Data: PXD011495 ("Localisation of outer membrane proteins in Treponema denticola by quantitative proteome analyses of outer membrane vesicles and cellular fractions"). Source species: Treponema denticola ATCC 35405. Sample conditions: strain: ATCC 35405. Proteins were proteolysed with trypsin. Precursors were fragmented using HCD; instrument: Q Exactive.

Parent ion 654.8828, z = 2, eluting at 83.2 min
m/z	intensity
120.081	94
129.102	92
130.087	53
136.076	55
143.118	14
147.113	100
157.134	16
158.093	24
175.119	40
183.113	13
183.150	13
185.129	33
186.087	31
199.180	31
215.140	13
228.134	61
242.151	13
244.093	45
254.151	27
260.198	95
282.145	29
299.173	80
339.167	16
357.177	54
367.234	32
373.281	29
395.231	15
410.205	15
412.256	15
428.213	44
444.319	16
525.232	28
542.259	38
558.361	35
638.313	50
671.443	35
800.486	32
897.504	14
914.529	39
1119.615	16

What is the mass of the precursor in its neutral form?
It comes to 1307.751 Da, via (m/z − 1.00728) × 2.

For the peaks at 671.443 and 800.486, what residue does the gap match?
The separation is 129.043, consistent with glutamate (E) at residue mass 129.043.

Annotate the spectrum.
[(147.113, "y1"), (260.198, "y2"), (373.281, "y3"), (444.319, "y4"), (558.361, "y5"), (671.443, "y6"), (800.486, "y7"), (914.529, "y8"), (282.145, "b3"), (395.231, "b4"), (638.313, "b6"), (129.102, "y1-H2O"), (130.087, "y1-NH3"), (897.504, "y8-NH3"), (254.151, "a3"), (367.234, "a4"), (299.173, "int LNA"), (339.167, "int LNE-H2O"), (357.177, "int LNE"), (412.256, "int LNAI"), (428.213, "int ELNA")]

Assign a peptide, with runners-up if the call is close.
[Gln->pyro-Glu]-QGLLNELNAIIK, 99%